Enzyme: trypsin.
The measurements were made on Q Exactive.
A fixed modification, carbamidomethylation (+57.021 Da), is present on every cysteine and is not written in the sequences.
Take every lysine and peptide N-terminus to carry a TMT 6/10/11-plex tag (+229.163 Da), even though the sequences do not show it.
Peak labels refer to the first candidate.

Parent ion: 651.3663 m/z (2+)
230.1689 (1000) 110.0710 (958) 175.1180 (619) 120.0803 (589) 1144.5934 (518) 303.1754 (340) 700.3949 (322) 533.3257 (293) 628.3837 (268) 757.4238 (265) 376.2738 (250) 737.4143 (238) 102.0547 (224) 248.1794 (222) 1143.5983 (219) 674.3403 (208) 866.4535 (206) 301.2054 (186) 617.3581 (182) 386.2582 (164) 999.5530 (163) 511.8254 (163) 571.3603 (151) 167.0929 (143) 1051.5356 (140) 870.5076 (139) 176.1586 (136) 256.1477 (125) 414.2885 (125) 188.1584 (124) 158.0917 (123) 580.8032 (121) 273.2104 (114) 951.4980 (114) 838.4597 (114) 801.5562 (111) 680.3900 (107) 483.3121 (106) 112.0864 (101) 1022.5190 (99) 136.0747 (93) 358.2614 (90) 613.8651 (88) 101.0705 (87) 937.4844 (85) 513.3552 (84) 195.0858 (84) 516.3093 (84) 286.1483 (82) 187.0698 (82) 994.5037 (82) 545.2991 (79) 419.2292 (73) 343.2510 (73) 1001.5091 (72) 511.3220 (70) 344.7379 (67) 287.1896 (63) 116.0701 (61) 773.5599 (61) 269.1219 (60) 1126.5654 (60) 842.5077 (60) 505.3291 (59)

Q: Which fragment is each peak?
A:
mz,ion
175.1180,y1 +R
303.1754,y2 +Q
545.2991,y4 +LE
674.3403,y5 +E
1001.5091,y8 +LVD
301.2054,b1 +A
414.2885,b2 +L
513.3552,b3 +V
628.3837,b4 +D
757.4238,b5 +E
870.5076,b6 +L
999.5530,b7 +E
158.0917,y1-NH3
286.1483,y2-NH3
273.2104,a1
842.5077,a6
101.0705,imm. Q
102.0547,imm. E
112.0864,imm. R-NH3
230.1689,whole tag

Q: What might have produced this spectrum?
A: ALVDELEQR
Conf.: confident

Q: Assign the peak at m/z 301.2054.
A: The ion observed at m/z 301.2054 is b1. It represents the first residue (A), charge 1+.